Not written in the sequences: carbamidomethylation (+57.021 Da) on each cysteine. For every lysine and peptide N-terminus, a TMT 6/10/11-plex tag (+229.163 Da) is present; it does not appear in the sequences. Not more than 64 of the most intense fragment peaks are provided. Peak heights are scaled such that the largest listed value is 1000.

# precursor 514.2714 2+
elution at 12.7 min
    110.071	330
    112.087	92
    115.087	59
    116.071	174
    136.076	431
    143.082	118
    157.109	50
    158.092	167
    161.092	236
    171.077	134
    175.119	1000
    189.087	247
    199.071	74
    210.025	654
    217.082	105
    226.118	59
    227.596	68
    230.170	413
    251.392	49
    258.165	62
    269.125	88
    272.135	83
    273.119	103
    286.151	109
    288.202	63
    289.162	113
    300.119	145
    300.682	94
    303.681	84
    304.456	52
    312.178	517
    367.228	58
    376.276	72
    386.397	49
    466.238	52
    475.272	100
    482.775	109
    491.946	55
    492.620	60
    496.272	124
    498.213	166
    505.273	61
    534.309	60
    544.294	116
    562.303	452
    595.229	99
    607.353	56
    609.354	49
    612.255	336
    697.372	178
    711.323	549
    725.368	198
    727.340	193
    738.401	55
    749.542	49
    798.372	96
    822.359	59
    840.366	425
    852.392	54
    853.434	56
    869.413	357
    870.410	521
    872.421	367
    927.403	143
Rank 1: ASSSYQR (confidence 95%)
Mods: only the fixed ones
Formula: C40[13C]4H71N12[15N]O15
Monoisotopic mass: 1026.5297 Da
Backbone bonds with an ion: 5 of 6
Taxon: Mus musculus
Measured neutral mass: 1026.528 Da
Order not shown by the fragments: none
Matched peaks:
- 112.087: immonium R-NH3
- 136.076: immonium Y
- 157.109: y1-H2O
- 158.092: y1-NH3
- 175.119: y1
- 230.170: intact tag
- 286.151: y2-NH3
- 466.238: y3
- 475.272: b3
- 505.273: parent-H2O(2+)
- 534.309: a4
- 544.294: b4-H2O
- 562.303: b4
- 697.372: a5
- 725.368: b5
- 727.340: y6
- 853.434: b6

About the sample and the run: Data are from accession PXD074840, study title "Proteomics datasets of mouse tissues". The origin of the sample is Mus musculus. Sample conditions: strain: C57BL/6N; sex: male and female mixed in TMT set. Digested with trypsin. The peptide ions were fragmented by HCD; the mass spectrometer was Orbitrap Exploris 240.